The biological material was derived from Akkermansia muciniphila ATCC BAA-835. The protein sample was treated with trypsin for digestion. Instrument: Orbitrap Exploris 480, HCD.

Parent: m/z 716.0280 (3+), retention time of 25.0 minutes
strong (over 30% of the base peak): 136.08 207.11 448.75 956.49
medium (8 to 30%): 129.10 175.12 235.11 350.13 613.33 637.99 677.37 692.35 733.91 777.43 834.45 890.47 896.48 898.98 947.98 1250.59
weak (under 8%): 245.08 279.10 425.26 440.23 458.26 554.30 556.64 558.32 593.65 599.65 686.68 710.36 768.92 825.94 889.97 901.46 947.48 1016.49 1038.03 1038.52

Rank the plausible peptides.
  AYDENSIKTLDWREHIR, 0.99

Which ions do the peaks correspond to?
ion	m/z
y6^2+	448.75
y15^2+	956.49
a2	207.11
Imm-Y	136.08
y13^2+	834.45
y14^2+	898.98
y12^2+	777.43
y15-17^2+	947.98
y10^2+	677.37
y15^3+	637.99
y6	896.48
y1	175.12
b2	235.11
b3	350.13
y11^2+	733.91
b11	1250.59
y16^3+	692.35
y9^2+	613.33
y14-17^2+	890.47
y13-17^2+	825.94
prec-17^3+	710.36
internal-YD	279.10
y16^2+ isotope	1038.52
y14^3+	599.65
internal-DE	245.08
y15-18^2+	947.48
y14-18^2+	889.97
y6-17^2+	440.23
y3	425.26
y16^2+	1038.03
y4	554.30
internal-KTLD	458.26
y12-17^2+	768.92